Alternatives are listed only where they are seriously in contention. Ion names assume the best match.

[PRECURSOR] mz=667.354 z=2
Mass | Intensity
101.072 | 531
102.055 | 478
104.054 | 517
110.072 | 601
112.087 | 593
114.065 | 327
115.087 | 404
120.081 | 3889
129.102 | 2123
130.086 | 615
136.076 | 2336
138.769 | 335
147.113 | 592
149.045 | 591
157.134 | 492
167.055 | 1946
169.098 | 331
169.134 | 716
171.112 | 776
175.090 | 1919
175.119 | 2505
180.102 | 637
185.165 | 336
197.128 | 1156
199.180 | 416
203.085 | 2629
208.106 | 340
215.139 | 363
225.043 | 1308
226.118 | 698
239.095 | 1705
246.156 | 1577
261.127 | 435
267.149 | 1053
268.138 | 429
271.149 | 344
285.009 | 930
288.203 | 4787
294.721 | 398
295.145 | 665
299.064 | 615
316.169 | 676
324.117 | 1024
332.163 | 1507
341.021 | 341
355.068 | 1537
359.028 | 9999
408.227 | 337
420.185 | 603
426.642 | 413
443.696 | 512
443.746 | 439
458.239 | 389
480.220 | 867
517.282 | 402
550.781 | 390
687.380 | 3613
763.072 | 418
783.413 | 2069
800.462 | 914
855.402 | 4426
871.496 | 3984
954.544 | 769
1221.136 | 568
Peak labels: y1 = 175.119, y2 = 288.203, y6 = 687.380, y7 = 800.462, y8 = 871.496, b2 = 203.085, b3 = 316.169, a2 = 175.090, int ALM(ox) = 332.163, M immonium = 104.054, R-NH3 immonium = 112.087
Putative peptide: MALM(ox)ALGLNDLR
Probability: 98%
PTMs: oxidation on M4 | Monoisotopic mass: 1332.6894 Da | Bond coverage: 7 of 11

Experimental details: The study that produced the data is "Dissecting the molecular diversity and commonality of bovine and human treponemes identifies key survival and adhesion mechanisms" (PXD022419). Proteolytic enzyme: trypsin. Instrument = Q Exactive.